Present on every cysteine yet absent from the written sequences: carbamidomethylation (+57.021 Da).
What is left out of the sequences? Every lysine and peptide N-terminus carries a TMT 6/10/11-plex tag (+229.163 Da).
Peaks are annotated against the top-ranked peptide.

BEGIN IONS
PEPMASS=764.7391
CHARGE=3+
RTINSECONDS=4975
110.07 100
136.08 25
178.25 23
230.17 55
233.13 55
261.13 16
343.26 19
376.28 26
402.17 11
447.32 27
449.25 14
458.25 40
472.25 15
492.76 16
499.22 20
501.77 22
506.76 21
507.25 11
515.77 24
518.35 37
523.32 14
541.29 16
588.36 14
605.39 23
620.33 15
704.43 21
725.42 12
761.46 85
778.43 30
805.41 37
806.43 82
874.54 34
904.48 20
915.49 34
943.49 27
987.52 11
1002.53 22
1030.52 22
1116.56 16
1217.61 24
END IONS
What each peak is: [(376.28, "y1"), (447.32, "y2"), (518.35, "y3"), (704.43, "y4"), (761.46, "y5"), (874.54, "y6"), (507.25, "b2"), (620.33, "b3"), (805.41, "b5"), (904.48, "b6"), (987.52, "b7-CH4SO"), (1116.56, "b8-CH4SO"), (1217.61, "b9-CH4SO"), (110.07, "immonium H"), (230.17, "cleaved tag")]
Plausible peptides:
  M[Dioxidation]NIGQVM[Oxidation]ETHLGWAAK, likely
  M[Dioxidation]NIGQVMETH[Oxidation]LGWAAK, long shot
Same sequence; the site is what is uncertain.
Source protein: DNA-directed RNA polymerase subunit beta (rpoB, B8G1V8) | Protein's organism: Desulfitobacterium hafniense | Precursor neutral mass: 2291.195 Da

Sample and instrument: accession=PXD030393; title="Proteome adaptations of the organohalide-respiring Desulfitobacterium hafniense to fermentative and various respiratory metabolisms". Origin (species): Desulfitobacterium hafniense DCB-2. The sample: strain: DCB-2; material: cells; extract: OFF-Gel peptide fraction; fraction: 09. enzyme=trypsin. How were the spectra acquired? On Orbitrap Fusion Lumos, using HCD.